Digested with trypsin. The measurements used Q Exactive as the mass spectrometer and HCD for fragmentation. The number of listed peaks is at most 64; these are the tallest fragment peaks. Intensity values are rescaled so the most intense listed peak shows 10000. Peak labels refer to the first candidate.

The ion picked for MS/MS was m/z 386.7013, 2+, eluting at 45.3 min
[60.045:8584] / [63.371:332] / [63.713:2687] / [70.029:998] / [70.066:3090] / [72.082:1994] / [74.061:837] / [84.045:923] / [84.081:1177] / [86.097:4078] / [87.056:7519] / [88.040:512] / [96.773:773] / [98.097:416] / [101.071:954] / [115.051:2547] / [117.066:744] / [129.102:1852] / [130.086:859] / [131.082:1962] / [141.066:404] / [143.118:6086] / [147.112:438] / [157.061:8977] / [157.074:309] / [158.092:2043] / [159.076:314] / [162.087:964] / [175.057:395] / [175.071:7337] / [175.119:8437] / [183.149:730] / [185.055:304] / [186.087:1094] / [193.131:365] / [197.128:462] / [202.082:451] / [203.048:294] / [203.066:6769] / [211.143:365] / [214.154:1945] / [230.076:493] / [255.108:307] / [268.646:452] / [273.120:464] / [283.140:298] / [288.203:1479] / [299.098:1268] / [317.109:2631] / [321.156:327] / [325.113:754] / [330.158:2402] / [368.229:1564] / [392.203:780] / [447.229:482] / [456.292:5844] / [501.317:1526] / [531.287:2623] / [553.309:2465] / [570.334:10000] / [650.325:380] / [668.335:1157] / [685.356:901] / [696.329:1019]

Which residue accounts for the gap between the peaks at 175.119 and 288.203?
The peaks are 113.084 apart, matching leucine or isoleucine (L/I) with residue mass 113.084.

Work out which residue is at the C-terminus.
That is arginine (R).

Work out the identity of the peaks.
175.119,y(1)
288.203,y(2)
456.292,y(4)
570.334,y(5)
685.356,y(6)
203.066,b(2)
317.109,b(3)
158.092,y(1)-NH3
368.229,y(3)-NH3
553.309,y(5)-NH3
668.335,y(6)-NH3
185.055,b(2)-H2O
299.098,b(3)-H2O
60.045,a(1)
175.071,a(2)
183.149,int. PI-CO
186.087,int. NA
202.082,int. DN-CO
211.143,int. PI
230.076,int. DN
283.140,int. NAP
70.066,immonium P
86.097,immonium L/I
87.056,immonium N
88.040,immonium D

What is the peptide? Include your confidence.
{"SDNAPIR": "98%"}

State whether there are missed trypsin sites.
No site was missed.

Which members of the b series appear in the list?
b2 and b3.

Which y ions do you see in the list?
y1, y2, y4, y5 and y6.